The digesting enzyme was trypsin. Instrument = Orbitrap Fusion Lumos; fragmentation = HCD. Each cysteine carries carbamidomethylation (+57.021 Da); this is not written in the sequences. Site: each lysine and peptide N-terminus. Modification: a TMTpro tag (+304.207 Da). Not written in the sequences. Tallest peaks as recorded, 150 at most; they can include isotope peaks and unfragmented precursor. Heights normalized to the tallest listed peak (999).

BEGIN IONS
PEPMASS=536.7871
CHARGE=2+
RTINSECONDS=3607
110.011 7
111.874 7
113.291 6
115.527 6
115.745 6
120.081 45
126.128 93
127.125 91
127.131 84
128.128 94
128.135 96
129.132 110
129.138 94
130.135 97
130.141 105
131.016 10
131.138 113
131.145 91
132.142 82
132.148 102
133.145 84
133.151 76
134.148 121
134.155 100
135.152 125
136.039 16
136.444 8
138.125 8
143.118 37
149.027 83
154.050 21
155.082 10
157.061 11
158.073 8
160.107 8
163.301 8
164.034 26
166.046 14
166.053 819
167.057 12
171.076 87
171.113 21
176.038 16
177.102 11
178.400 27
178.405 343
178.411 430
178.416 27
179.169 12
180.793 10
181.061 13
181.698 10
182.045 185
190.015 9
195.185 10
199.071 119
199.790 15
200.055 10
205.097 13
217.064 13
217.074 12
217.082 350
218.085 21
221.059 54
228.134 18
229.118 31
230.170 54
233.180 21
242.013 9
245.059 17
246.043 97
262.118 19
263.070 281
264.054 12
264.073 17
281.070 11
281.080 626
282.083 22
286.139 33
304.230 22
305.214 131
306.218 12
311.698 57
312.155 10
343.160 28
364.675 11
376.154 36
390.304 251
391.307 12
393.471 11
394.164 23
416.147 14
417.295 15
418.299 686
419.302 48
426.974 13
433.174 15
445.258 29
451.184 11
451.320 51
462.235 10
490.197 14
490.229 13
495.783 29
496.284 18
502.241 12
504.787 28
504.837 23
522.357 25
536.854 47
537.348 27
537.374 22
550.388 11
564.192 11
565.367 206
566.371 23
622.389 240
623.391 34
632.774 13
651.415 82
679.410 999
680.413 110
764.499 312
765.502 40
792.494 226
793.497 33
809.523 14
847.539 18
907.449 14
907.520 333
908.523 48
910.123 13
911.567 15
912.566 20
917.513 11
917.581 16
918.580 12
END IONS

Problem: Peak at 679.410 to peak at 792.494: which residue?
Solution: Delta = 113.084; match: leucine or isoleucine (L/I) (residue mass 113.084).

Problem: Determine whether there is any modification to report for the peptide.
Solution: Yes, the peptide carries oxidation on M7.

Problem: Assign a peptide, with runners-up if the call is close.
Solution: IFGGLDM[+15.9949]
How sure: very strong

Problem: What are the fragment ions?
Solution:
| m/z | ion |
|---|---|
| 166.053 | y1 |
| 281.080 | y2 |
| 394.164 | y3 |
| 451.184 | y4 |
| 418.299 | b1 |
| 565.367 | b2 |
| 622.389 | b3 |
| 679.410 | b4 |
| 792.494 | b5 |
| 907.520 | b6 |
| 217.082 | y2-CH4SO |
| 263.070 | y2-H2O |
| 376.154 | y3-H2O |
| 433.174 | y4-H2O |
| 490.197 | y5-H2O |
| 390.304 | a1 |
| 651.415 | a4 |
| 764.499 | a5 |
| 504.787 | prec-CH4SO++ |
| 143.118 | int GL-CO |
| 171.113 | int GL |
| 177.102 | int FG-CO |
| 205.097 | int FG |
| 228.134 | int GGL |
| 229.118 | int LD |
| 262.118 | int FGG |
| 286.139 | int GLD |
| 343.160 | int GGLD |
| 120.081 | F immonium |
| 305.214 | cleaved tag |
| 126.128 | reporter |
| 127.125 | reporter |
| 127.131 | reporter |
| 128.128 | reporter |
| 128.135 | reporter |
| 129.132 | reporter |
| 129.138 | reporter |
| 130.135 | reporter |
| 130.141 | reporter |
| 131.138 | reporter |
| 131.145 | reporter |
| 132.142 | reporter |
| 132.148 | reporter |
| 133.145 | reporter |
| 133.151 | reporter |
| 134.148 | reporter |
| 134.155 | reporter |
| 135.152 | reporter |
| 167.057 | y1 iso1 |
| 218.085 | y2-CH4SO iso1 |
| 264.073 | y2-H2O iso1 |
| 282.083 | y2 iso1 |
| 306.218 | cleaved tag iso1 |
| 391.307 | a1 iso1 |
| 419.302 | b1 iso1 |
| 566.371 | b2 iso1 |
| 623.391 | b3 iso1 |
| 680.413 | b4 iso1 |
| 765.502 | a5 iso1 |
| 793.497 | b5 iso1 |
| 908.523 | b6 iso1 |